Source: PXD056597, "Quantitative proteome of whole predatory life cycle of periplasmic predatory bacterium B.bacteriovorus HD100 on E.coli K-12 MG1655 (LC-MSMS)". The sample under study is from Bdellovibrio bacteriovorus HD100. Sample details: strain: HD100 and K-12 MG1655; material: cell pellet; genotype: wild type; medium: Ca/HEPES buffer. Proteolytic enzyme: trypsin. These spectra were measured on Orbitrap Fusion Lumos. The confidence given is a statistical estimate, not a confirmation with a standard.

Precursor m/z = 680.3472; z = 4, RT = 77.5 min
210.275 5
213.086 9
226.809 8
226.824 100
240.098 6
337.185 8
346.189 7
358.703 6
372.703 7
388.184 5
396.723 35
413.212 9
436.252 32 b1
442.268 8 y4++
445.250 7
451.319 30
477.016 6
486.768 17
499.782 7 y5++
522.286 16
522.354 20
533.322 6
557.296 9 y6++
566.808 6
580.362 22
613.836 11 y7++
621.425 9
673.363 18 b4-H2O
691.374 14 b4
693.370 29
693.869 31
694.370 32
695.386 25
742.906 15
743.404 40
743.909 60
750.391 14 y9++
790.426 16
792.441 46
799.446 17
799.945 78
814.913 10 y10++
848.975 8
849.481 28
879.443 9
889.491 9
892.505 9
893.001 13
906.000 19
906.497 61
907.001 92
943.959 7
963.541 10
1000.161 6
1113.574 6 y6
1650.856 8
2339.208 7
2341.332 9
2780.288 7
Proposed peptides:
1) (tmtpro)-MPASAAEQESWIDDFK(tmtpro)ER (0.90)
Molecular formula: C107[13C]14H186N26[15N]4O38S | Calculated monoisotopic mass: 2717.3616 Da | Precursor mass error: -0.7 ppm | Share of listed intensity explained: 11% | Cleavages seen: 8 of 17 | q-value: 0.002 | Source protein: RDD domain-containing protein (Bd1242, Q6MNK7) | Residues: 387-404 | Taxon: Bdellovibrio bacteriovorus